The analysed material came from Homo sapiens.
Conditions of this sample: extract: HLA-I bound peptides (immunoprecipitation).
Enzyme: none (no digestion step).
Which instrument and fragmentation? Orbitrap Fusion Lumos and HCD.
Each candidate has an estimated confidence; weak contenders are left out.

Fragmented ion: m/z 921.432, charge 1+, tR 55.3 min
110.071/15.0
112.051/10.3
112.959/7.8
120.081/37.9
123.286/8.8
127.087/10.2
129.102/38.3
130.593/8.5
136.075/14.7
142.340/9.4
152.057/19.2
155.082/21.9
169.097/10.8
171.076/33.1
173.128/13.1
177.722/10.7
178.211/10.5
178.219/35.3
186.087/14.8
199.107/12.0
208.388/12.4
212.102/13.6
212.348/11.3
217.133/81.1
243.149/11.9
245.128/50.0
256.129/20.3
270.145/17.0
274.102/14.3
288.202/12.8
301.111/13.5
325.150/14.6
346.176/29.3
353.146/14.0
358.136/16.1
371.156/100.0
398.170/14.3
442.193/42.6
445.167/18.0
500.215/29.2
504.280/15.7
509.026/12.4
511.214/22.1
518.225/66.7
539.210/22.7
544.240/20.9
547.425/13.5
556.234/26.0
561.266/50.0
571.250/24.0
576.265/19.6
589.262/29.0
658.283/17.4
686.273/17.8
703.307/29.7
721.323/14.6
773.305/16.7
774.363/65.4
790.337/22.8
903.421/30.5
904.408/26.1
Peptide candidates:
1. FPTGDANSL, probability 99%
Modified residues: none
Share of listed intensity explained: 59%
Bonds covered: 7 of 8
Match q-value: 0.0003
Organism: Homo sapiens
Observed mass: 920.425 Da
Order not fixed by the main ion series: G4-D5
Annotated peaks:
- int. PTGD, 371.156
- a2, 217.133
- b5, 518.225
- y8, 774.363
- a6, 561.266
- b2, 245.128
- int. PTGDA, 442.193
- immonium F, 120.081
- precursor-18, 903.421
- b7, 703.307
- b3, 346.176
- b5-18, 500.215
- b6, 589.262
- precursor-17, 904.408
- int. PTGDAN, 556.234
- b6-18, 571.250
- b8, 790.337
- int. PTG, 256.129
- y6, 576.265
- b7-17, 686.273
- b8-17, 773.305
- int. GDAN, 358.136
- int. TGD, 274.102